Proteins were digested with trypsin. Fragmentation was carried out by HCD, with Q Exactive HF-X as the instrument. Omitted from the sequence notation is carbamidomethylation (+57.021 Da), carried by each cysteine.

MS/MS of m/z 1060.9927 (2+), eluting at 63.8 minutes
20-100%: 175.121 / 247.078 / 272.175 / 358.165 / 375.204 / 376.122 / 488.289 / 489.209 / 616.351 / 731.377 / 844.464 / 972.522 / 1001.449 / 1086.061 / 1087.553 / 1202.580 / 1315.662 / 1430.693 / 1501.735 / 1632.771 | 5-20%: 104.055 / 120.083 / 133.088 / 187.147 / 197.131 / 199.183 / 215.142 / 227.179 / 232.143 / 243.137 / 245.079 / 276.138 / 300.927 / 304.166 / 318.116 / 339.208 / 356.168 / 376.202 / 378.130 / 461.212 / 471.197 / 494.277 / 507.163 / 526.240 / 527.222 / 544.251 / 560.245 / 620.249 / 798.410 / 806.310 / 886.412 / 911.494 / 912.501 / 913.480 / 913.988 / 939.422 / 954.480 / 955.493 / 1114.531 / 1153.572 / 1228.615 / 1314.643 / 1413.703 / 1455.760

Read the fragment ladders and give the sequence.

Neutral mass 2119.971 Da (precursor m/z 1060.9927, 2+).

y-ion series, C-terminus onward, starting at 19.018 (water plus a proton):
y1 175.121: +156.103 = R
y2 304.166: +129.045 = E
y3 375.204: +71.038 = A
y4 488.289: +113.085 = L/I
y5 616.351: +128.062 = Q
y6 731.377: +115.026 = D
y7 844.464: +113.087 = L/I
y8 972.522: +128.058 = Q
y9 1087.553: +115.031 = D
y10 1202.580: +115.027 = D
y11 1315.662: +113.082 = L/I
y12 1430.693: +115.031 = D
y13 1501.735: +71.042 = A
y14 1632.771: +131.036 = M
Last y ion to MH+: 488.21 = an unread stretch

Take a proton (1.007) as the start and read the b series from the N-terminus:
b2 247.078: +246.071 = possibly D + M (order not shown)
b3 376.122: +129.044 = E
b4 489.209: +113.087 = L/I
b5 620.249: +131.040 = M
b? 806.310: +186.061 = possibly W, or A + D, or E + G (order not shown)

Result: [246.071 Da]ELMADLDDQLDQLAER, incomplete where a mass is shown. Each L may be isoleucine.

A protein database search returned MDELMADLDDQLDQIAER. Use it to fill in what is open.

The gap of 246.071 is MD, calculated 246.067.
Peptide mass: 2119.940 Da (calculated).

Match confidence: almost certain
Labelled peaks:
* 175.121 = y1
* 304.166 = y2
* 375.204 = y3
* 488.289 = y4
* 616.351 = y5
* 731.377 = y6
* 844.464 = y7
* 972.522 = y8
* 1087.553 = y9
* 1202.580 = y10
* 1315.662 = y11
* 1430.693 = y12
* 1501.735 = y13
* 1632.771 = y14
* 247.078 = b2
* 376.122 = b3
* 489.209 = b4
* 620.249 = b5
* 806.310 = b7
* 955.493 = y8-NH3
* 471.197 = b4-H2O
* 461.212 = a4
* 215.142 = int. EL-CO
* 243.137 = int. EL
* 245.079 = int. DE
* 318.116 = int. MAD
* 358.165 = int. DEL
* 104.055 = imm M